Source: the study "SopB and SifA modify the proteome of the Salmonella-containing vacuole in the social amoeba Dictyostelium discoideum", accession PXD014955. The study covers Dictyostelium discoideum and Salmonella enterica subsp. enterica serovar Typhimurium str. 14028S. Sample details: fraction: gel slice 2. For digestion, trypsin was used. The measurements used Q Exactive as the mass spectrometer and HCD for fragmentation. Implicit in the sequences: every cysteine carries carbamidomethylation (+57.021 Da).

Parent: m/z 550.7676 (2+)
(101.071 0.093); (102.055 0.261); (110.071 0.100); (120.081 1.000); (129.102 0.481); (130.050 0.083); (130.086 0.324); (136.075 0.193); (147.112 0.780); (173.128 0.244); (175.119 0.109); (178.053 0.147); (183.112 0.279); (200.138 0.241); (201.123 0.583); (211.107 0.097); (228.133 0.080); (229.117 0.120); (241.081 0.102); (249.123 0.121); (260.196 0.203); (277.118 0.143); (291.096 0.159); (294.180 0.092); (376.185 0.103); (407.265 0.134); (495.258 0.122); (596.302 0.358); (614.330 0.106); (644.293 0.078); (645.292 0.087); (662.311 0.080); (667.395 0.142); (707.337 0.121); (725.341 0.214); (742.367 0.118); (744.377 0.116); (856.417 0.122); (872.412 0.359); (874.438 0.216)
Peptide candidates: {"EVFETSNFK": 0.99}
Modifications: none | Molecular formula: C50H73N11O17 | Monoisotopic mass: 1099.5186 Da | Error: +1.9 ppm | Backbone bonds with an ion: 6 of 8 | Neutral mass: 1099.521 Da
Assigned peaks: 120.081 = Imm-F, 147.112 = y1, 201.123 = a2, 129.102 = y1-H2O, 872.412 = y7, 596.302 = y5, 130.086 = y1-NH3, 102.055 = a1, 725.341 = y6, 277.118 = int(FE), 495.258 = y4, 707.337 = y6-H2O, 249.123 = int(FE-CO), 229.117 = b2, 376.185 = b3, 211.107 = b2-H2O, 294.180 = y2